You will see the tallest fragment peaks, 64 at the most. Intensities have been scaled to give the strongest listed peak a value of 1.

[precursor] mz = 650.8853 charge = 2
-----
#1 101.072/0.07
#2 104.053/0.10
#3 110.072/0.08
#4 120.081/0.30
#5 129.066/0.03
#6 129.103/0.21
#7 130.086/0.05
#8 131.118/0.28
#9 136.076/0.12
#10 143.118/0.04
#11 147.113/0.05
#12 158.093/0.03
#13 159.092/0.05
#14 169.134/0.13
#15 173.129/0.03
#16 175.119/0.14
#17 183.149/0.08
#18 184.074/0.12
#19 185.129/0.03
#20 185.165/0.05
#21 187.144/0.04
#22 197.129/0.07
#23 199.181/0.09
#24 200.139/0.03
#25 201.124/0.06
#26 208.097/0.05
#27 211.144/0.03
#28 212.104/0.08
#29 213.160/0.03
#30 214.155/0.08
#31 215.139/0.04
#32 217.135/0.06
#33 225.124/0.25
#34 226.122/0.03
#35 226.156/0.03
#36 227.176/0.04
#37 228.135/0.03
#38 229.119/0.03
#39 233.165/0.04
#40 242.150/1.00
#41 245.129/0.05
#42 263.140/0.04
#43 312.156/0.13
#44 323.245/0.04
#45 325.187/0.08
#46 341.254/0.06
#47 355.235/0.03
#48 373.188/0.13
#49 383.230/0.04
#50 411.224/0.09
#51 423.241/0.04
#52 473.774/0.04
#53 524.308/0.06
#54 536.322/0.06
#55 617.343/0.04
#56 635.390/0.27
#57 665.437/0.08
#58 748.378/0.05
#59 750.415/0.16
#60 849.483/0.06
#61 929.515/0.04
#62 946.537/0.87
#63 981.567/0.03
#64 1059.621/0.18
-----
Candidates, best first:
1) LQIPVDVLFTR - 99%
Mods: none
Precursor mass error: +0.7 ppm
Explained intensity: 63%
Backbone bonds with an ion: 7 of 10
Protein match: Chorismate synthase protein (NCU10035, Q7S0A0)
Protein positions: 86-96
Protein's organism: Neurospora crassa
Measured neutral mass: 1299.756 Da
Ions assigned: 101.072 imm(Q) | 120.081 imm(F) | 158.093 y1-NH3+ | 169.134 internal PV-CO | 175.119 y1+ | 183.149 internal IP-CO | 185.165 internal VL-CO | 197.129 internal PV | 211.144 internal IP | 213.160 internal VL | 214.155 a2+ | 225.124 b2-NH3+ | 242.150 b2+ | 312.156 internal PVD | 355.235 b3+ | 411.224 internal PVDV | 473.774 y8++ | 524.308 internal PVDVL | 536.322 y4+ | 635.390 y5+ | 750.415 y6+ | 849.483 y7+ | 929.515 y8-NH3+ | 946.537 y8+ | 1059.621 y9+

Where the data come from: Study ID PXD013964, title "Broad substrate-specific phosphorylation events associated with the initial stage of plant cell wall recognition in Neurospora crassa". The sample is from Neurospora crassa. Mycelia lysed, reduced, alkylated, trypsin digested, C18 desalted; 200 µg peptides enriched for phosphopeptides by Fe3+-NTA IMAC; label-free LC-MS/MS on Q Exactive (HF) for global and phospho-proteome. The sample: strain: FGSC 2489; genotype: wild type; medium: Vogel's salts, pre-grown on 2% sucrose; treatment: D-galacturonic acid + L-rhamnose; dose: 1 mM each; time: 2 minute. Digestion enzyme: trypsin.